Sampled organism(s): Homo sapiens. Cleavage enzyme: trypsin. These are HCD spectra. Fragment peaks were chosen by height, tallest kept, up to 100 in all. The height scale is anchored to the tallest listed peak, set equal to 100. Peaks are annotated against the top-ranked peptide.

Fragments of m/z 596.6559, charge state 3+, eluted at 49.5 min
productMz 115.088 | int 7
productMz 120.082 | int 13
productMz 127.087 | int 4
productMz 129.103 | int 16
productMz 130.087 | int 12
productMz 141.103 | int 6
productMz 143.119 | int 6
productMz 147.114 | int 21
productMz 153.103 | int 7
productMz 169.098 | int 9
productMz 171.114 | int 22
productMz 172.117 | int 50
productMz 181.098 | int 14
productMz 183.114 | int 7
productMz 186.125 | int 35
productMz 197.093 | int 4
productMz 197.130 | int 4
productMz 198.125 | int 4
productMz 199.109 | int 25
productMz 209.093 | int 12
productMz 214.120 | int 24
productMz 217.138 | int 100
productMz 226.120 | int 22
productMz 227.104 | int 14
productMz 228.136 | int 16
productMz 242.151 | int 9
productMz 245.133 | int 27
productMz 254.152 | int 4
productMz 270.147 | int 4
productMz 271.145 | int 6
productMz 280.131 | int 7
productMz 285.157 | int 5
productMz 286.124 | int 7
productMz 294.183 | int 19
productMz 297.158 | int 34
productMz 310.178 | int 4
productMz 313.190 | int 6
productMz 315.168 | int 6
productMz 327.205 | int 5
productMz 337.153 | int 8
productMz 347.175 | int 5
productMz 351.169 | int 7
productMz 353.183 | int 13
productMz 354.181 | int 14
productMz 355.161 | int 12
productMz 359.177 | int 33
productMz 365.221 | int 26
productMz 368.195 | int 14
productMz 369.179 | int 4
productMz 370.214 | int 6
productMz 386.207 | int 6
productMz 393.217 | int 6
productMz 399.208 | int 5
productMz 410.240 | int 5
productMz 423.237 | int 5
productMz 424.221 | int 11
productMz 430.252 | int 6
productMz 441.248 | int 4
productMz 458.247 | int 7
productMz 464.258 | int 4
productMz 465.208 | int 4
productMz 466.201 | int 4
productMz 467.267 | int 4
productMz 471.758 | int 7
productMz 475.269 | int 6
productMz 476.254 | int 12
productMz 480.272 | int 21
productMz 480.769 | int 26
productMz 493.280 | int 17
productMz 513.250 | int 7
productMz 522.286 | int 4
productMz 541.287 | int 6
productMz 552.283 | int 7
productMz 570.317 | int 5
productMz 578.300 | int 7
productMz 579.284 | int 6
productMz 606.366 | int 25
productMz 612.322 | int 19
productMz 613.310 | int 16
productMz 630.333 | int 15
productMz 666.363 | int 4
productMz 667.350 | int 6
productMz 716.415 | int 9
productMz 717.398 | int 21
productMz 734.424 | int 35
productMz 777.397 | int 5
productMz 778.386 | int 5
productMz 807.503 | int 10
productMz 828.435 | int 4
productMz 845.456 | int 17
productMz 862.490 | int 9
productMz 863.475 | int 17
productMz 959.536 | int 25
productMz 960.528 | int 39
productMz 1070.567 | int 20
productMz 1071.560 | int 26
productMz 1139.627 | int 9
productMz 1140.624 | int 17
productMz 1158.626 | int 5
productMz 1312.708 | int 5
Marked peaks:
147.114 → y1 +K
294.183 → y2 +F
365.221 → y3 +A
183.114 → y3++
493.280 → y4 +Q
606.366 → y5 +L
734.424 → y6 +Q
862.490 → y7 +Q
959.536 → y8 +P
480.272 → y8++
245.133 → b2 +ML
359.177 → b3 +N
458.247 → b4 +V
630.333 → b6 +TA
828.435 → b8 +PT
129.103 → y1-H2O
130.087 → y1-NH3
475.269 → y4-H2O
476.254 → y4-NH3
717.398 → y6-NH3
845.456 → y7-NH3
423.237 → y7-NH3++
471.758 → y8-NH3++
522.286 → y9-NH3++
1139.627 → y10-H2O
570.317 → y10-H2O++
1312.708 → y12-NH3
541.287 → b5-H2O
612.322 → b6-H2O
613.310 → b6-NH3
217.138 → a2
430.252 → a4
141.103 → internal AP-CO
169.098 → internal AP
171.114 → internal PT-CO
181.098 → internal PT-H2O
186.125 → internal NV-CO
198.125 → internal PQ-CO
199.109 → internal PT
214.120 → internal NV
226.120 → internal PQ
228.136 → internal LN
242.151 → internal QL
270.147 → internal TAP
297.158 → internal NVT-H2O
313.190 → internal LQA
315.168 → internal NVT
327.205 → internal LNV
347.175 → internal QAF
354.181 → internal PQQ
370.214 → internal QQL
386.207 → internal NVTA
424.221 → internal PTPQ
441.248 → internal QLQA
467.267 → internal PQQL
552.283 → internal PTPQQ
666.363 → internal PQQLQA
120.082 → imm. F
480.769 → y8++ M+1
1140.624 → y10-H2O M+1
Peptide call: MLNVTAPTPQQLQAFK selected as M+1 (prob. 55%); alternatively MLNVTAPTPQ(deam)QLQAFK (prob. 35%)
The 1 Da shift has two readings: isotope or deamidation.
Species: Homo sapiens